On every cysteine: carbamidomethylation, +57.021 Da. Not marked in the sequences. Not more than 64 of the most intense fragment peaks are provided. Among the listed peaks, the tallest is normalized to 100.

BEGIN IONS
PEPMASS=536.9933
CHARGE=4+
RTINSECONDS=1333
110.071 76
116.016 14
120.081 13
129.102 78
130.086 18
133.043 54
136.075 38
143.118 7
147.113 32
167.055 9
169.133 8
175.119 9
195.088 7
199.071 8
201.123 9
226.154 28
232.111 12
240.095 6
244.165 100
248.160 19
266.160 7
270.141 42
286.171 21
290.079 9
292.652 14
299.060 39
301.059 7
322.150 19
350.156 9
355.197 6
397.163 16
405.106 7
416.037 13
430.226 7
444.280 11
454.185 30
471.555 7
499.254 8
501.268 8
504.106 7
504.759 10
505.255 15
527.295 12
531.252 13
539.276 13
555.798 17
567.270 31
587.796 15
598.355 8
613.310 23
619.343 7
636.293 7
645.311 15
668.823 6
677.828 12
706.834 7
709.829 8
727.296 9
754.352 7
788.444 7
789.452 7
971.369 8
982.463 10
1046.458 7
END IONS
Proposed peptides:
  CVHGICEDLM[+15.9949]REQAGEPK (very high, 99%)
Monoisotopic mass: 2143.9449 Da
Mass error: -0.4 ppm
Bonds covered: 11 of 17
Protein's organism: Homo sapiens
Explained peaks: immonium H (110.071); y(1)-H2O (129.102); y(1)-NH3 (130.086); a(1) (133.043); y(1) (147.113); internal HG (195.088); y(2)-H2O (226.154); a(2) (232.111); y(2) (244.165); internal CE (290.079); y(3)-H2O (355.197); b(3) (397.163); internal CED (405.106); y(4) (430.226); b(4) (454.185); y(9)-CH4SO++ (499.254); y(5) (501.268); y(9)++ (531.252); a(5) (539.276); y(10)-CH4SO++ (555.798); b(5) (567.270); y(10)++ (587.796); y(11)-CH4SO++ (613.310); y(11)++ (645.311); y(12)-CH4SO++ (677.828); y(12)++ (709.829); b(6) (727.296); b(8) (971.369)

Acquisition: Origin (species): Homo sapiens. Experimental condition: material: urine; clinical group: healthy; extract: protein fraction (ultrafiltration retentate, digested); fraction: fraction 7-9; method: LC-MS/MS, Q Exactive. Precursors were fragmented using HCD.